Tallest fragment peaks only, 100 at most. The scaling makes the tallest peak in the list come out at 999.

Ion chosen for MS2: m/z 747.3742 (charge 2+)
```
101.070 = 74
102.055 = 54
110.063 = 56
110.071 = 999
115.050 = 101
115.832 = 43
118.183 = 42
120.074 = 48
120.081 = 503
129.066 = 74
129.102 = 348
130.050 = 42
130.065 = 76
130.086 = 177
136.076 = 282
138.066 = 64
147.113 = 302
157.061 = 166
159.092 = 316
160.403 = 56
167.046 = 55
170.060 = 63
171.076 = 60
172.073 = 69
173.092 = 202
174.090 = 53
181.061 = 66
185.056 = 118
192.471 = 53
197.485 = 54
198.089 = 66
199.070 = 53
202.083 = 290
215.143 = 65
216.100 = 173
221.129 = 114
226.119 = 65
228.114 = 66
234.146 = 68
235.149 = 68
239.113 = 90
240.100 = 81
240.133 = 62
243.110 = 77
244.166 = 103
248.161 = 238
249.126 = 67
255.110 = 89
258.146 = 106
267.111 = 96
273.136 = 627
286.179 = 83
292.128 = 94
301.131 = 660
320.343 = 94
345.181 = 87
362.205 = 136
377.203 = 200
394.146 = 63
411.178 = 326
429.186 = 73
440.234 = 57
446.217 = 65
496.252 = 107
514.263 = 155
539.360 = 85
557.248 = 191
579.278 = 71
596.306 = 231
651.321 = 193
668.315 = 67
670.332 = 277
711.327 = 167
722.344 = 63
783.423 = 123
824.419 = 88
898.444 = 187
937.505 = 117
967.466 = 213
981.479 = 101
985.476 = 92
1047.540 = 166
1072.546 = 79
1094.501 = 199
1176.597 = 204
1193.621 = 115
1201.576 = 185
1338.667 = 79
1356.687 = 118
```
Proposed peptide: HYQQLLDSFNTK
Conf.: secure
Precursor mass error: +1.9 ppm; From protein: Dedicator of cytokinesis protein 4 (DOCK4, Q8N1I0); Position in protein: 930-941; Taxon: Homo sapiens; Observed mass: 1492.734 Da
Marked peaks:
  101.070 imm(Q)
  110.071 imm(H)
  120.081 imm(F)
  129.102 y1-H2O
  130.086 y1-NH3
  136.076 imm(Y)
  147.113 y1
  198.089 internal NT-H2O
  216.100 internal NT
  248.161 y2
  273.136 a2
  292.128 internal YQ
  301.131 b2
  345.181 y3-NH3
  362.205 y3
  411.178 b3-H2O
  429.186 b3
  557.248 b4
  579.278 y5-NH3
  596.306 y5
  670.332 b5
  711.327 y6
  783.423 b6
  824.419 y7
  898.444 b7
  937.505 y8
  967.466 b8-H2O
  985.476 b8
  1176.597 y10-NH3
  1193.621 y10
  1338.667 y11-H2O
  1356.687 y11

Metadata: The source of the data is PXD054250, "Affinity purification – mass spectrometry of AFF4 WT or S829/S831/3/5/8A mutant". The sample under study is from Homo sapiens. Experimental condition: strain: HEK293T; material: cells; treatment: insulin; dose: 100 nM; time: 30 min; extract: anti-FLAG immunoprecipitation. Cleaved with trypsin. MS/MS acquired on Orbitrap Fusion Lumos. The peak lists were processed by MaxQuant, which moves fragments of known charge to their 1+ m/z.